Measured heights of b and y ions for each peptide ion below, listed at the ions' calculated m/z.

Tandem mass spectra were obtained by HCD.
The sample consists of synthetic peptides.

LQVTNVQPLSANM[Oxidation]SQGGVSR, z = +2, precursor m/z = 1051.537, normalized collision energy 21
175.119 135 y(1)
242.150 154 b(2)
262.151 107 y(2)
341.218 60 b(3)
475.262 160 y(5)
556.309 133 b(5)
655.377 399 b(6)
783.436 559 b(7)
881.431 218 y(17)²⁺
951.431 198 y(9)
993.573 88 b(9)
994.995 86 y(19)²⁺
1022.468 174 y(10)
1109.500 144 y(11)
1319.637 999 y(13)
1447.696 385 y(14)
1660.807 101 y(16)

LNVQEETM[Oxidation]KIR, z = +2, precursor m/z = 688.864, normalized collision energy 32
175.119 164 y(1)
228.134 999 b(2)
288.203 101 y(2)
327.203 200 b(3)
416.298 210 y(3)
455.261 21 b(4)
461.737 23 y(7)²⁺
525.766 123 y(8)²⁺
563.333 42 y(4)
575.300 338 y(9)²⁺
584.304 35 b(5)
601.808 12 b(10)²⁺
632.322 272 y(10)²⁺
664.381 112 y(5)
793.424 170 y(6)
922.466 353 y(7)
1050.525 318 y(8)
1149.593 132 y(9)
1263.636 31 y(10)

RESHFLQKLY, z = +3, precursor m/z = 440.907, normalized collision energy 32
182.081 390 y(1)
255.625 311 b(4)²⁺
286.151 75 b(2)
295.165 78 y(2)
329.159 428 b(5)²⁺
332.705 3 y(5)²⁺
373.183 180 b(3)
385.701 199 b(6)²⁺
406.239 8 y(6)²⁺
423.260 100 y(3)
449.730 250 b(7)²⁺
510.242 999 b(4)
513.778 118 b(8)²⁺
551.319 52 y(4)
570.320 169 b(9)²⁺
657.310 246 b(5)
664.403 40 y(5)
770.394 245 b(6)
811.471 12 y(6)
898.453 184 b(7)
1026.548 13 b(8)

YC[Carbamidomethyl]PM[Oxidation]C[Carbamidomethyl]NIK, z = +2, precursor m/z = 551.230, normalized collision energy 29
147.113 50 y(1)
260.197 13 y(2)
324.101 303 b(2)
374.240 13 y(3)
389.683 285 y(6)²⁺
469.698 103 y(7)²⁺
534.270 60 y(4)
681.306 31 y(5)
778.359 999 y(6)
938.389 25 y(7)

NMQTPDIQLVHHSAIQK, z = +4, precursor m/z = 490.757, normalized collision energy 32
147.113 509 y(1)
246.091 230 b(2)
275.171 236 y(2)
342.195 185 y(6)²⁺
374.149 243 b(3)
388.255 120 y(3)
410.725 682 y(7)²⁺
425.251 41 y(11)³⁺
459.293 108 y(4)
460.259 356 y(8)²⁺
475.197 540 b(4)
495.944 679 y(13)³⁺
516.801 726 y(9)²⁺
529.626 189 y(14)³⁺
546.325 308 y(5)
572.313 999 y(15)³⁺
580.830 377 y(10)²⁺
637.372 357 y(11)²⁺
683.383 624 y(6)
687.277 166 b(6)
694.886 312 y(12)²⁺
743.412 828 y(13)²⁺
793.936 53 y(14)²⁺
800.361 39 b(7)
820.442 421 y(7)
919.511 168 y(8)
1032.595 108 y(9)
1160.653 39 y(10)

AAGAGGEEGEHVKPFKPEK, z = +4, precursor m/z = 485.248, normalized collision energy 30
143.081 409 b(2)
147.113 71 y(1)
187.108 22 y(3)²⁺
200.103 243 b(3)
271.140 28 b(4)
373.208 257 y(3)
373.216 257 y(6)²⁺
437.263 26 y(7)²⁺
501.303 18 y(4)
518.603 29 y(13)³⁺
537.611 128 y(14)³⁺
555.327 79 y(9)²⁺
556.618 424 y(15)³⁺
580.297 209 y(16)³⁺
599.304 154 y(17)³⁺
648.359 284 y(11)²⁺
648.372 284 y(5)
712.880 336 y(12)²⁺
745.424 190 y(6)
777.402 162 y(13)²⁺
805.912 261 y(14)²⁺
834.423 999 y(15)²⁺
869.942 40 y(16)²⁺
873.519 38 y(7)
1109.647 19 y(9)

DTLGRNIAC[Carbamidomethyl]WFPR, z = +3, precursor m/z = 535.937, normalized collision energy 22
175.119 25 y(1)
210.124 9 y(3)²⁺
217.082 252 b(2)
272.172 104 y(2)
303.163 62 y(4)²⁺
329.169 18 b(6)²⁺
330.166 22 b(3)
383.179 207 y(5)²⁺
385.711 152 b(7)²⁺
418.697 39 y(6)²⁺
419.240 220 y(3)
421.230 199 b(8)²⁺
475.239 11 y(7)²⁺
501.245 92 b(9)²⁺
543.289 14 b(5)
594.285 33 b(10)²⁺
605.319 396 y(4)
610.311 28 y(9)²⁺
638.822 779 y(10)²⁺
657.331 110 b(6)
667.819 16 b(11)²⁺
695.364 999 y(11)²⁺
745.888 9 y(12)²⁺
765.350 568 y(5)
770.416 126 b(7)
836.387 161 y(6)
841.453 174 b(8)
1001.483 65 b(9)
1187.563 8 b(10)

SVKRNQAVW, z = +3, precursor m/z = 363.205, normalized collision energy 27
187.108 492 b(2)
205.097 999 y(1)
293.177 45 b(5)²⁺
304.166 36 y(2)
357.206 171 b(6)²⁺
375.203 85 y(3)
392.725 603 b(7)²⁺
442.259 368 b(8)²⁺
451.254 78 y(7)²⁺
585.347 53 b(5)
713.405 144 b(6)
784.442 355 b(7)

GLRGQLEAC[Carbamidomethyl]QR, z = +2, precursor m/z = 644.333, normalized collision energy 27
171.113 129 b(2)
175.119 419 y(1)
303.178 85 y(2)
327.214 515 b(3)
384.235 94 b(4)
463.208 97 y(3)
512.294 103 b(5)
534.245 999 y(4)
557.277 66 b(10)²⁺
559.280 224 y(9)²⁺
625.378 122 b(6)
663.288 305 y(5)
754.421 880 b(7)
776.372 280 y(6)
904.431 80 y(7)
961.452 642 y(8)
985.488 207 b(9)
1113.547 307 b(10)

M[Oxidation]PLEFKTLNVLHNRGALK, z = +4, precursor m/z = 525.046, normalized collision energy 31
147.113 999 y(1)
245.095 133 b(2)
260.197 370 y(2)
358.180 141 b(3)
388.255 42 y(4)
398.233 287 y(7)²⁺
445.933 88 y(12)³⁺
454.775 400 y(8)²⁺
487.222 153 b(4)
488.632 154 y(13)³⁺
504.309 197 y(9)²⁺
537.654 369 y(14)³⁺
561.331 887 y(10)²⁺
580.669 347 y(15)³⁺
617.873 424 y(11)²⁺
618.363 871 y(16)³⁺
634.291 60 b(5)
650.714 846 y(17)³⁺
651.860 258 b(11)²⁺
658.399 164 y(6)
668.396 687 y(12)²⁺
732.444 178 y(13)²⁺
762.385 67 b(6)
795.458 214 y(7)
805.978 106 y(14)²⁺
870.499 121 y(15)²⁺